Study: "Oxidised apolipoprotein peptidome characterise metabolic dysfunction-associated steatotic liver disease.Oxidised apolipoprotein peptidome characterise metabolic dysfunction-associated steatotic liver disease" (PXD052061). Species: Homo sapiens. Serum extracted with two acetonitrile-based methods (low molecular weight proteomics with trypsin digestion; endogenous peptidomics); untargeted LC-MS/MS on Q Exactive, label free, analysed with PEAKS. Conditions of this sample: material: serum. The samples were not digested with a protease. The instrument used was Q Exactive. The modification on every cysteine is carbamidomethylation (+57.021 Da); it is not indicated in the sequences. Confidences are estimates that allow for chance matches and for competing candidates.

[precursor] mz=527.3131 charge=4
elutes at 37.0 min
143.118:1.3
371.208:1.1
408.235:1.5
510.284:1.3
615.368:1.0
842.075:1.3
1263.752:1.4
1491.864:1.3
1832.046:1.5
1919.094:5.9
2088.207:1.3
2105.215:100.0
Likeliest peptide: GLSAIRERLGPLVEQGRVR
Assignment confidence: low
Observed mass: 2105.223 Da
Annotated peaks: y5 615.37, b12 1263.75, b14 +VE 1491.86, y16-17 1832.05, y17-17 1919.09, a2 143.12